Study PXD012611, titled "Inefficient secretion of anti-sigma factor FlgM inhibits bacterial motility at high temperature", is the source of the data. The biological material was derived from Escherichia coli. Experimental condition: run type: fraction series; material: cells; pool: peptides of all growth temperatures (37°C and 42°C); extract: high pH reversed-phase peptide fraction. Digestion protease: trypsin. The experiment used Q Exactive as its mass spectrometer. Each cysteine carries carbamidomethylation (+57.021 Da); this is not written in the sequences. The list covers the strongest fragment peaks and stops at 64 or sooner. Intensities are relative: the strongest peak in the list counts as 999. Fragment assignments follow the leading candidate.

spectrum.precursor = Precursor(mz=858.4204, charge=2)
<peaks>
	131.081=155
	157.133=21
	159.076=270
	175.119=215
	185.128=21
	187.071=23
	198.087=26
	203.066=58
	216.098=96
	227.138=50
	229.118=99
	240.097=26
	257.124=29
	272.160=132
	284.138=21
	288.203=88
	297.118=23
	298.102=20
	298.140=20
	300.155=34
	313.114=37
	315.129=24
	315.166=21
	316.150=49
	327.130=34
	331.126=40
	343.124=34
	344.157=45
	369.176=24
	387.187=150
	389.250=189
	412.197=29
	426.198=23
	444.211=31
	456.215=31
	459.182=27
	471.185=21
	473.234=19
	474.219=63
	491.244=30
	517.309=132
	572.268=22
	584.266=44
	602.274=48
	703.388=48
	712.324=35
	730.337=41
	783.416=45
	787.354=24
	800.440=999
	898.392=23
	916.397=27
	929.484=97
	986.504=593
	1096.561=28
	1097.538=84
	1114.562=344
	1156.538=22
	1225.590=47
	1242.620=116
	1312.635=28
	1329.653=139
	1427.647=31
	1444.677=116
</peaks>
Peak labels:
175.119,y1
288.203,y2
389.250,y3
517.309,y4
703.388,y5
800.440,y6
929.484,y7
986.504,y8
1114.562,y9
1242.620,y10
1329.653,y11
1444.677,y12
159.076,b2
272.160,b3
387.187,b4
474.219,b5
602.274,b6
730.337,b7
787.354,b8
916.397,b9
783.416,y6-NH3
1096.561,y9-H2O
1097.538,y9-NH3
1225.590,y10-NH3
1312.635,y11-NH3
1427.647,y12-NH3
369.176,b4-H2O
584.266,b6-H2O
712.324,b7-H2O
898.392,b9-H2O
131.081,a2
157.133,internal AL-CO
185.128,internal AL
187.071,internal GE
198.087,internal SQ-H2O
203.066,internal DS
216.098,internal SQ
229.118,internal LD
257.124,internal QQ
284.138,internal PW
297.118,internal QGE-H2O
298.140,internal LDS-H2O
300.155,internal ALD
313.114,internal DSQ-H2O
315.129,internal QGE
316.150,internal LDS
331.126,internal DSQ
344.157,internal SQQ
412.197,internal PWQ
444.211,internal LDSQ
459.182,internal DSQQ
Ranked matches:
1. SALDSQQGEPWQTIR: almost certain, 99%
Modified residues: none | Chemical formula: C73H114N22O26 | Precursor mass error: -0.7 ppm | Share of listed intensity explained: 94% | Bonds covered: 13 of 14 | From protein: Mannose-6-phosphate isomerase (manA, P00946) | Precursor neutral mass: 1714.826 Da | Residues the ladder does not order: S1-A2